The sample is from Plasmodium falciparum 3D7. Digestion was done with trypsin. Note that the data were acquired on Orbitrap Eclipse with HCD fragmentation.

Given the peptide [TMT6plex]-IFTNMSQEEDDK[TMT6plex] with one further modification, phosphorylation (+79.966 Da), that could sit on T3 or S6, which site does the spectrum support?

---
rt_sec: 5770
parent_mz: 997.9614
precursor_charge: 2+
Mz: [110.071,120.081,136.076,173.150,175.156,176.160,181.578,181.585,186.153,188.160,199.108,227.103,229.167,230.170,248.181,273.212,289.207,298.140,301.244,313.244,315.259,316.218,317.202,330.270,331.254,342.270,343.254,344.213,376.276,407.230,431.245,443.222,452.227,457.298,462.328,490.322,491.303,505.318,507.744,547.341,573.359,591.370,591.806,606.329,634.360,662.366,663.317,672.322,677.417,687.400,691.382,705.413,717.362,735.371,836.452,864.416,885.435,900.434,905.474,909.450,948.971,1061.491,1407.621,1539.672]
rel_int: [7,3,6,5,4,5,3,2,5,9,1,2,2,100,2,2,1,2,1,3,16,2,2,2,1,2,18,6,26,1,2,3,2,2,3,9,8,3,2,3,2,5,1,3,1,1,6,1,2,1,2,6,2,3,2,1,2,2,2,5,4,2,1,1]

Modified at S6: [TMT6plex]-IFTNMS[Phospho]QEEDDK[TMT6plex]. Fits S6, not T3: b3 at 591.370, b4 at 705.413 and b5 at 836.452.

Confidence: 0.99
Ion assignments:
mz,ion
376.276,y1 +K[TMT6plex]
491.303,y2 +D
606.329,y3 +D
735.371,y4 +E
864.416,y5 +E
343.254,b1 +[TMT6plex]-I
490.322,b2 +F
591.370,b3 +T
705.413,b4 +N
836.452,b5 +M
717.362,y4-H2O
1061.491,y7-H3PO4
1407.621,y10-H3PO4
573.359,b3-H2O
687.400,b4-H2O
905.474,b6-H3PO4
315.259,a1
462.328,a2
677.417,a4
948.971,parent-H3PO4++
120.081,F immonium
230.170,cleaved tag